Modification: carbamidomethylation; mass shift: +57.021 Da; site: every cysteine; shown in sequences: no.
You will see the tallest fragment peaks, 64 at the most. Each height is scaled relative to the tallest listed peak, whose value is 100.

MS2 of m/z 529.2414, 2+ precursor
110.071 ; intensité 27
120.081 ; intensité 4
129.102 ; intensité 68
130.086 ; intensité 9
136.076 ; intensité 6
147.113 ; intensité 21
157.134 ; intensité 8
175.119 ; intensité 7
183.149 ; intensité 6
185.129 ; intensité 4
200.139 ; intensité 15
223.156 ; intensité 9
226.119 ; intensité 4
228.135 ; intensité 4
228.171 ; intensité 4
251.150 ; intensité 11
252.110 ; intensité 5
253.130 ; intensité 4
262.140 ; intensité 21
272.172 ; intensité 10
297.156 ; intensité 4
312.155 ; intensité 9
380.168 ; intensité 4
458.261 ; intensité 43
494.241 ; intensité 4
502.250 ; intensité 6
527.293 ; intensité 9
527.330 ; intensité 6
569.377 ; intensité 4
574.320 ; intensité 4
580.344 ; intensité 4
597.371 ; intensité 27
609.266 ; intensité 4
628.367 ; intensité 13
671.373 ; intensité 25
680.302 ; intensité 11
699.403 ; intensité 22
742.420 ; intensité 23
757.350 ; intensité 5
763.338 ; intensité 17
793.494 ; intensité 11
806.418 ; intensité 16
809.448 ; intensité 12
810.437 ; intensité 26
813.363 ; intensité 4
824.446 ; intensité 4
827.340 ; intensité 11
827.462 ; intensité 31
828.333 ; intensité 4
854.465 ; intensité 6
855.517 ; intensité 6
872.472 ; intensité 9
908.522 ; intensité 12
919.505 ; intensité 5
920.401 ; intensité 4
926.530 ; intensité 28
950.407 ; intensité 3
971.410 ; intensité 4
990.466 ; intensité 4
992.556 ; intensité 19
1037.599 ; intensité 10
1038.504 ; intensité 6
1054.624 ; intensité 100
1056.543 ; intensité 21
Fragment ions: 147.113 is y1 | 262.140 is y2 | 757.350 is y6 | 920.401 is y7 | 129.102 is y1-H2O | 130.086 is y1-NH3 | 110.071 is imm. H | 120.081 is imm. F | 136.076 is imm. Y
Possible sequences: {"HYGQYFDK": "likely"}
Precursor neutral mass: 1056.468 Da

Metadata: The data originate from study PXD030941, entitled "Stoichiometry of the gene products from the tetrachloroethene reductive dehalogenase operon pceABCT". The enzyme used for digestion was trypsin. Data were collected on Orbitrap Exploris 480.